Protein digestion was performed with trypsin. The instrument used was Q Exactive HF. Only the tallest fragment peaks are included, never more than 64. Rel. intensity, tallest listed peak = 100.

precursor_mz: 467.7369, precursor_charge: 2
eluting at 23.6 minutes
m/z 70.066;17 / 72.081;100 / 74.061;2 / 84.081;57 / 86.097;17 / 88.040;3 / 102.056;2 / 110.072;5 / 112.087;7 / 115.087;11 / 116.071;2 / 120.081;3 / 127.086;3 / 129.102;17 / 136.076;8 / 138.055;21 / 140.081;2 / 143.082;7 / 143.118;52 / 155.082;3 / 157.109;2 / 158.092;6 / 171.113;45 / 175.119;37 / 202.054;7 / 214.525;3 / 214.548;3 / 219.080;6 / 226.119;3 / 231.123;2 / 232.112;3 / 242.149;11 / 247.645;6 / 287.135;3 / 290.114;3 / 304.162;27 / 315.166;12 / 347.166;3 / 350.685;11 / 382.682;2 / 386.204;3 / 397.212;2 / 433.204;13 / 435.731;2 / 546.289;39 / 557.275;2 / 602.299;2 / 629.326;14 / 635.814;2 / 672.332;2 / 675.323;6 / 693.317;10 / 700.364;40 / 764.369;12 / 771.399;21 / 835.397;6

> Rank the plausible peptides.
{"VAAM(+15.99)LEER": "near certain"}

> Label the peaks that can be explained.
175.119,y1
304.162,y2
433.204,y3
546.289,y4
693.317,y5
347.166,y5(2+)
764.369,y6
382.682,y6(2+)
835.397,y7
171.113,b2
242.149,b3
157.109,y1-H2O
158.092,y1-NH3
287.135,y2-NH3
629.326,y5-CH4SO
315.166,y5-CH4SO(2+)
700.364,y6-CH4SO
350.685,y6-CH4SO(2+)
771.399,y7-CH4SO
143.118,a2
115.087,internal-AA-CO
143.082,internal-AA
219.080,internal-AM(+15.99)
72.081,immonium V
86.097,immonium L/I
102.056,immonium E
112.087,immonium R-NH3